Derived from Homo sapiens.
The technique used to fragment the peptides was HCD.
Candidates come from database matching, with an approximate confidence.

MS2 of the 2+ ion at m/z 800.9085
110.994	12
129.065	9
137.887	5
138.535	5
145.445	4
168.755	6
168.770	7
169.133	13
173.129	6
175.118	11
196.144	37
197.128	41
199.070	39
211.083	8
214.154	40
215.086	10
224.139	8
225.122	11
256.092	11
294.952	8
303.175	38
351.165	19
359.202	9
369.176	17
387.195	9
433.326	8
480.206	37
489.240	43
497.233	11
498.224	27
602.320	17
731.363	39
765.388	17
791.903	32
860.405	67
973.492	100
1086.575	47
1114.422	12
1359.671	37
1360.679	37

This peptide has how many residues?
Peptide length = 14 residues.

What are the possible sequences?
- QIGSEIIEELGEQR: 0.99

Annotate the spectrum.
175.118 [y1+]; 214.154 [a2+]; 224.139 [b2-H2O+]; 225.122 [b2-NH3+]; 303.175 [y2+]; 369.176 [b4-NH3+]; 489.240 [y4+]; 497.233 [b5-H2O+]; 498.224 [b5-NH3+]; 602.320 [y5+]; 731.363 [y6+]; 791.903 [p-H2O++]; 860.405 [y7+]; 973.492 [y8+]; 1086.575 [y9+]; 1359.671 [y12+]; 1360.679 [y12+ isotope]

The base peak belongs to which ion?
m/z 973.492, ion y8+, the last 8 residues (IEELGEQR), charge 1+.

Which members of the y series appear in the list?
y1, y2, y4, y5, y6, y7, y8, y9 and y12.

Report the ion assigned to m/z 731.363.
m/z 731.363 is identified as y6+, representing the last 6 residues (ELGEQR), charge 1+.

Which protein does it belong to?
Vesicle transport through interaction with t-SNAREs homolog 1B (VTI1B, Q9UEU0), residues 158 to 171.